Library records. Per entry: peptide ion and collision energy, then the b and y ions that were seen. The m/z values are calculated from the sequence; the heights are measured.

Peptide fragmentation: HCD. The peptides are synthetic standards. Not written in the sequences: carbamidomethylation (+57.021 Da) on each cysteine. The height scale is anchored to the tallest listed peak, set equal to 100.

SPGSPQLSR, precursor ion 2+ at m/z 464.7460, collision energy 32
175.1190 (5) "y1"
185.0921 (21) "b2"
242.1135 (26) "b3"
252.1505 (1) "y4++"
262.1510 (5) "y2"
300.6768 (22) "y5++"
329.1456 (13) "b4"
344.1928 (3) "y6++"
375.2350 (7) "y3"
421.2299 (51) "y8++"
503.2936 (7) "y4"
554.2569 (1) "b6"
600.3464 (100) "y5"
667.3409 (1) "b7"
687.3784 (24) "y6"
744.3999 (82) "y7"
754.3730 (1) "b8"
841.4526 (4) "y8"

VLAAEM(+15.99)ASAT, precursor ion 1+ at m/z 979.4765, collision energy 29
120.0655 (1) "y1"
191.1026 (2) "y2"
213.1598 (23) "b2"
278.1347 (4) "y3"
284.1969 (53) "b3"
349.1718 (5) "y4"
355.2340 (33) "b4"
484.2766 (58) "b5"
496.2072 (48) "y5"
625.2498 (22) "y6"
631.3120 (96) "b6"
696.2869 (10) "y7"
702.3491 (100) "b7"
767.3240 (15) "y8"
789.3811 (57) "b8"
860.4182 (44) "b9"
880.4081 (2) "y9"

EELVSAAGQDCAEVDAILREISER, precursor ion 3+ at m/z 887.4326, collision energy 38
175.1190 (43) "y1"
259.0925 (100) "b2"
372.1765 (35) "b3"
391.1936 (7) "y3"
451.7563 (7) "y7++"
504.2776 (18) "y4"
543.8170 (44) "y9++"
629.3141 (7) "b6"
650.8646 (16) "y11++"
750.9045 (11) "y13++"
830.9198 (47) "y14++"
980.9733 (24) "y17++"
1016.4918 (22) "y18++"
1052.0104 (13) "y19++"
1086.6266 (20) "y9"
1095.5264 (43) "y20++"
1145.0607 (8) "y21++"

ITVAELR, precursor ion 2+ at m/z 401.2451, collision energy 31
175.1190 (14) "y1"
215.1390 (20) "b2"
244.6450 (1) "y4++"
288.2030 (38) "y2"
294.1792 (1) "y5++"
314.2074 (1) "b3"
344.7030 (1) "y6++"
385.2445 (1) "b4"
417.2456 (9) "y3"
488.2827 (53) "y4"
514.2871 (1) "b5"
587.3511 (100) "y5"
688.3988 (74) "y6"

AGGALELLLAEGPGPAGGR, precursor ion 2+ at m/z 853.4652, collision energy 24
175.1190 (2) "y1"
186.0873 (1) "b3"
232.1404 (2) "y2"
257.1244 (8) "b4"
289.1619 (10) "y3"
360.1990 (1) "y4"
370.2085 (10) "b5"
457.2518 (9) "y5"
491.2592 (1) "y11++"
499.2511 (19) "b6"
514.2732 (3) "y6"
547.8013 (1) "y12++"
611.3260 (55) "y7"
612.3351 (38) "b7"
668.3475 (100) "y8"
725.4066 (52) "y15++"
725.4192 (52) "b8"
797.3900 (60) "y9"
838.5033 (43) "b9"
868.4272 (96) "y10"
909.5404 (26) "b10"
981.5112 (76) "y11"
1038.5830 (23) "b11"
1094.5953 (42) "y12"
1095.6045 (19) "b12"
1192.6572 (1) "b13"
1207.6793 (26) "y13"
1249.6787 (2) "b14"
1336.7219 (18) "y14"
1417.7686 (3) "b16"
1449.8060 (4) "y15"
1474.7900 (1) "b17"
1531.8115 (1) "b18"

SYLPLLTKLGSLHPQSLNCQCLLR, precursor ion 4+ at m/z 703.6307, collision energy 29
175.1190 (11) "y1"
251.1026 (93) "b2"
281.1625 (2) "y4++"
288.2030 (7) "y2"
364.1867 (13) "b3"
401.2871 (9) "y3"
425.2071 (6) "y6++"
482.2286 (1) "y7++"
550.3189 (1) "b15+++"
561.3177 (26) "y4"
643.8896 (2) "b12++"
687.4076 (2) "b6"
689.3763 (11) "y5"
694.8423 (34) "y11++"
709.0383 (1) "y18+++"
746.7330 (8) "y19+++"
763.3718 (3) "y12++"
784.4277 (7) "y20+++"
804.4119 (1) "b21+++"
816.7786 (100) "y21+++"
854.4733 (54) "y22+++"
863.4298 (3) "y14++"
868.4907 (1) "b16++"
891.9406 (15) "y15++"
908.8278 (1) "y23+++"
948.4825 (15) "y16++"
963.4499 (7) "y7"
982.0542 (4) "b18++"
1012.5300 (9) "y17++"
1063.0538 (17) "y18++"
1076.5339 (2) "y8"
1119.5959 (8) "y19++"
1163.5659 (5) "y9"
1176.1379 (2) "y20++"
1224.6643 (1) "y21++"
1291.6245 (1) "y10"
1388.6774 (9) "y11"

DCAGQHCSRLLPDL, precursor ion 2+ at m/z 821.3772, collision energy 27
132.1019 (6) "y1"
276.0649 (14) "b2"
344.1816 (100) "y3"
347.1020 (6) "b3"
457.2657 (10) "y4"
536.7060 (17) "b9++"
555.7899 (14) "y9++"
593.2480 (54) "b10++"
649.7900 (91) "b11++"
683.8484 (15) "y12++"
698.3165 (14) "b12++"
755.8299 (42) "b13++"
973.5135 (21) "y8"
1110.5724 (27) "y9"
1298.5729 (38) "b11"

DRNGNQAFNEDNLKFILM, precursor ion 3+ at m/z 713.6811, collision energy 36
150.0583 (100) "y1"
263.1424 (53) "y2"
272.1353 (5) "b2"
279.1250 (9) "b5++"
343.1543 (24) "b6++"
378.6728 (10) "b7++"
386.1783 (3) "b3"
443.1997 (4) "b4"
452.2070 (2) "b8++"
509.2285 (2) "b9++"
557.2427 (16) "b5"
573.7498 (5) "b10++"
631.2632 (2) "b11++"
651.3898 (6) "y5"
685.3012 (28) "b6"
688.2847 (5) "b12++"
744.8267 (13) "b13++"
756.3383 (36) "b7"
808.8742 (3) "b14++"
882.4084 (33) "b15++"
903.4067 (16) "b8"
938.9504 (9) "b16++"
1017.4497 (7) "b9"
1146.4923 (4) "b10"
1261.5192 (4) "b11"
1375.5621 (2) "b12"

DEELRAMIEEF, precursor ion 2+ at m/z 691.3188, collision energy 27
166.0863 (100) "y1"
245.0768 (16) "b2"
295.1288 (10) "y2"
374.1194 (11) "b3"
424.1714 (7) "y3"
544.2581 (8) "b9++"
643.3046 (8) "b5"
845.3822 (33) "b7"
895.4342 (5) "y7"
958.4662 (52) "b8"
1087.5088 (52) "b9"
1137.5609 (5) "y9"
1216.5514 (28) "b10"

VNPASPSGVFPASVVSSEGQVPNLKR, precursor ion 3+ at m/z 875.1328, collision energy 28
175.1190 (9) "y1"
214.1186 (44) "b2"
303.2139 (3) "y2"
311.1714 (11) "b3"
314.2005 (3) "y5++"
363.7347 (1) "y6++"
382.2085 (18) "b4"
416.2980 (1) "y3"
427.7640 (1) "y7++"
456.2747 (4) "y8++"
469.2405 (19) "b5"
520.7960 (1) "y9++"
530.3409 (1) "y4"
564.3120 (2) "y10++"
566.2933 (1) "b6"
607.8280 (4) "y11++"
627.3937 (32) "y5"
657.3622 (3) "y12++"
710.3468 (1) "b8"
726.4621 (5) "y6"
750.4125 (1) "y14++"
809.4152 (2) "b9"
834.4574 (22) "y16++"
854.5207 (2) "y7"
907.9916 (22) "y17++"
911.5421 (10) "y8"
956.4836 (1) "b10"
957.5258 (3) "y18++"
986.0366 (8) "y19++"
1029.5526 (8) "y20++"
1040.5847 (3) "y9"
1078.0790 (100) "y21++"
1121.5950 (33) "y22++"
1127.6167 (5) "y10"
1157.1135 (8) "y23++"
1205.6399 (20) "y24++"
1214.6488 (11) "y11"
1313.7172 (6) "y12"
1412.7856 (2) "y13"
1499.8176 (2) "y14"
1570.8547 (1) "y15"
1667.9075 (8) "y16"
1814.9760 (2) "y17"

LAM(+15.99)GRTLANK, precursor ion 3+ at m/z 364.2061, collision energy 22
147.1128 (4) "y1"
185.1284 (8) "b2"
380.2272 (11) "y7++"
453.7449 (50) "y8++"
489.2635 (100) "y9++"
646.3341 (3) "b6"

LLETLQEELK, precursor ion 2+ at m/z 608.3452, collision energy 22
147.1128 (11) "y1"
227.1754 (81) "b2"
260.1969 (7) "y2"
356.2180 (21) "b3"
380.2160 (1) "y6++"
389.2395 (4) "y3"
430.7398 (1) "y7++"
457.2657 (11) "b4"
495.2611 (15) "y8++"
518.2820 (11) "y4"
551.8032 (12) "y9++"
570.3497 (8) "b5"
646.3406 (24) "y5"
698.4083 (4) "b6"
759.4247 (16) "y6"
827.4509 (2) "b7"
860.4724 (39) "y7"
956.4935 (4) "b8"
989.5150 (100) "y8"
1069.5775 (3) "b9"
1102.5990 (9) "y9"

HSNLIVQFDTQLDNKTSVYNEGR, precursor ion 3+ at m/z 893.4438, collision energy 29
175.1190 (16) "y1"
225.0982 (64) "b2"
232.1404 (30) "y2"
339.1411 (22) "b3"
361.1830 (9) "y3"
452.2252 (47) "b4"
475.2259 (12) "y4"
565.3093 (61) "b5"
584.2913 (24) "y10++"
638.2892 (35) "y5"
641.8047 (14) "y11++"
642.3226 (7) "b11++"
664.3777 (42) "b6"
698.3468 (11) "y12++"
698.8646 (10) "b12++"
737.3577 (20) "y6"
762.3761 (9) "y13++"
792.4363 (31) "b7"
812.8999 (40) "y14++"
813.3995 (35) "b14++"
824.3897 (55) "y7"
877.4470 (8) "b15++"
925.4374 (100) "y8"
927.9709 (11) "b16++"
939.5047 (11) "b8"
943.9476 (28) "y16++"
1007.9769 (29) "y17++"
1053.5323 (17) "y9"
1054.5316 (26) "b9"
1057.5111 (74) "y18++"
1102.5527 (11) "b19++"
1114.0531 (28) "y19++"
1155.5793 (8) "b10"
1167.5753 (35) "y10"
1170.5951 (17) "y20++"
1227.6166 (36) "y21++"
1271.1326 (50) "y22++"
1282.6022 (44) "y11"
1395.6863 (21) "y12"
1396.7219 (14) "b12"
1886.8879 (9) "y16"